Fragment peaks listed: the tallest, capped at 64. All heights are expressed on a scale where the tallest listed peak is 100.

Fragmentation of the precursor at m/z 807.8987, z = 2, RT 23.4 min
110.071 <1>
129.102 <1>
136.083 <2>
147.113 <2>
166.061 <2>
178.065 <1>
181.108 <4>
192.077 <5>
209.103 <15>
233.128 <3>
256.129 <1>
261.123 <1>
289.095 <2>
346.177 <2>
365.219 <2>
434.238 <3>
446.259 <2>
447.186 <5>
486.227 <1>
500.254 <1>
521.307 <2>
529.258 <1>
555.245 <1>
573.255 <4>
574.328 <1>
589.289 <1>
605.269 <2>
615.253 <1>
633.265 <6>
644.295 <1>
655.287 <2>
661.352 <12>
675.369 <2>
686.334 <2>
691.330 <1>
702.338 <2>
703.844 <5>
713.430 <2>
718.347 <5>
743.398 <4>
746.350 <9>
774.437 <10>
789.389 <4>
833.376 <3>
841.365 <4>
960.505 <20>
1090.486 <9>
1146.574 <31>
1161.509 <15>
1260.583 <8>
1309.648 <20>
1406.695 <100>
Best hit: AHPYGEWLSQEAVK
Certainty: confident, 99%
Other candidates: -
Calculated mass: 1613.7838 Da; Share of listed intensity explained: 73%; Bond coverage: 9 of 13; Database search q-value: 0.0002; Order taken from the database: A1-H2, G5-E6, E11-V13
Annotation: 147.113 (y1), 446.259 (y4), 574.328 (y5), 661.352 (y6), 774.437 (y7), 960.505 (y8), 1146.574 (y10), 1309.648 (y11), 1406.695 (y12), 703.844 (y12^2), 209.103 (b2), 655.287 (b6), 841.365 (b7), 129.102 (y1-H2O), 181.108 (a2), 233.128 (PY-CO internal), 261.123 (PY internal), 447.186 (PYGE internal), 633.265 (PYGEW internal), 746.350 (PYGEWL internal), 110.071 (immonium H)

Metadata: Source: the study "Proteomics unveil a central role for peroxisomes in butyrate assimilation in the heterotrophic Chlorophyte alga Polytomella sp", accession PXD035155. The sample is from Polytomella sp. SAG 198.80. Recorded for this sample: strain: SAG 198.80; material: cells; medium: HAP medium with acetate (1 gC/L); time: exponential growth phase. The protein sample was treated with trypsin for digestion. The mass spectrometer was Q Exactive HF.